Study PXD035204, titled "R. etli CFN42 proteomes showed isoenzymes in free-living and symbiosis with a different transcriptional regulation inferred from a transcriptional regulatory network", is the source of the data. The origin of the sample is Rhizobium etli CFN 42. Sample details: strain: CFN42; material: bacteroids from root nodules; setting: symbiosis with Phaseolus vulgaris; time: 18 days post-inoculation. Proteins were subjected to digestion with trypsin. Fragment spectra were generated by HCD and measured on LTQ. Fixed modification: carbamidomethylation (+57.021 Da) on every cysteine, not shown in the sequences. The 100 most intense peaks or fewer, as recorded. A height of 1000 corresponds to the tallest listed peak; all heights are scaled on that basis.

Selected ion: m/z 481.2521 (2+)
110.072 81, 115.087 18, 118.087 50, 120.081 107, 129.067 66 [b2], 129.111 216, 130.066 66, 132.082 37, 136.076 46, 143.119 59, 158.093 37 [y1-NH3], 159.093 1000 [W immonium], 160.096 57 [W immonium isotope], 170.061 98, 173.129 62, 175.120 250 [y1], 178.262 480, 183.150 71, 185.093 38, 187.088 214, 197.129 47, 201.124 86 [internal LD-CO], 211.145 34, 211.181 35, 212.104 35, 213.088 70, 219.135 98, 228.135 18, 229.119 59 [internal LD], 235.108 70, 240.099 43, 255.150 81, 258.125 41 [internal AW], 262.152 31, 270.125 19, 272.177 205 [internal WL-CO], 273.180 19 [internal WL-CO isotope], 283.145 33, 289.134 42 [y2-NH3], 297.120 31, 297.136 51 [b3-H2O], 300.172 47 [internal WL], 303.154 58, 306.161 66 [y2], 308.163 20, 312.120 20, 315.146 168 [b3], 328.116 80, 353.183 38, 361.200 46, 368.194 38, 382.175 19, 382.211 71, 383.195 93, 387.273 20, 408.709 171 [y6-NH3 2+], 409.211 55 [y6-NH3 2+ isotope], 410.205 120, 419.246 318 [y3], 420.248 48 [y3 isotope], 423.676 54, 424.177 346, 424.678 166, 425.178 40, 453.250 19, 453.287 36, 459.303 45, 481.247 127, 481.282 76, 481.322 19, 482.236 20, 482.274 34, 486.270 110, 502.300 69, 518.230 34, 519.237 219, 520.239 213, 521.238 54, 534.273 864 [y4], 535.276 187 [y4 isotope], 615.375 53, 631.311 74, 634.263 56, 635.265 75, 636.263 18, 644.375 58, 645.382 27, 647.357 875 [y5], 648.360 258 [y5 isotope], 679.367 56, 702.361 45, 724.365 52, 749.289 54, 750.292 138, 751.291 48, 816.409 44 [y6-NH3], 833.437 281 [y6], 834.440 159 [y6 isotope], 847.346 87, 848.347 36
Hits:
- GAWLDLMR	99%
Calculated monoisotopic mass: 960.4851 Da
Share of listed intensity explained: 50%
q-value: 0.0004
Protein: Exodeoxyribonuclease III protein (xthA3, Q2K371)
Position in protein: 191-198
Order not fixed by the main ion series: G1-A2